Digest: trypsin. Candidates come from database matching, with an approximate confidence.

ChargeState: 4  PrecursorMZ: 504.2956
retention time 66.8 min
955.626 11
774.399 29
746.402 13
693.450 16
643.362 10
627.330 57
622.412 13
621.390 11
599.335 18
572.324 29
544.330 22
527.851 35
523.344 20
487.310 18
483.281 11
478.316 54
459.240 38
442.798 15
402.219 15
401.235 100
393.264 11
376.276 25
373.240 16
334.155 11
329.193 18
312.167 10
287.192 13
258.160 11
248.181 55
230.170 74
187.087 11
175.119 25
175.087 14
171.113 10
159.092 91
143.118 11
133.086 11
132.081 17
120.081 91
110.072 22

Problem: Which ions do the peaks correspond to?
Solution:
m/z 120.081: immonium F
m/z 143.118: VA-CO internal
m/z 159.092: immonium W
m/z 171.113: VA internal
m/z 175.119: y1
m/z 230.170: cleaved tag
m/z 287.192: b1
m/z 312.167: y3-NH3
m/z 329.193: y3
m/z 334.155: FW internal
m/z 373.240: a2
m/z 393.264: y5++
m/z 401.235: b2
m/z 442.798: y6++
m/z 478.316: y7++
m/z 527.851: y8++
m/z 599.335: a4
m/z 627.330: b4
m/z 746.402: a5
m/z 774.399: b5
m/z 955.626: y7

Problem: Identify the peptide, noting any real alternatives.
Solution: [TMT6plex]-GNPEFWVAVVK[TMT6plex]PGR
Est. probability: 99%
Apparently also in the isolation window: [TMT6plex]-GDGIAQGWLGHAVFK[TMT6plex], charge 4, m/z 504.29; its peaks: y1 376.276, b2 402.219, b3 459.240, y2 523.344, b4 572.324, y3 622.412, b5 643.362, y4 693.450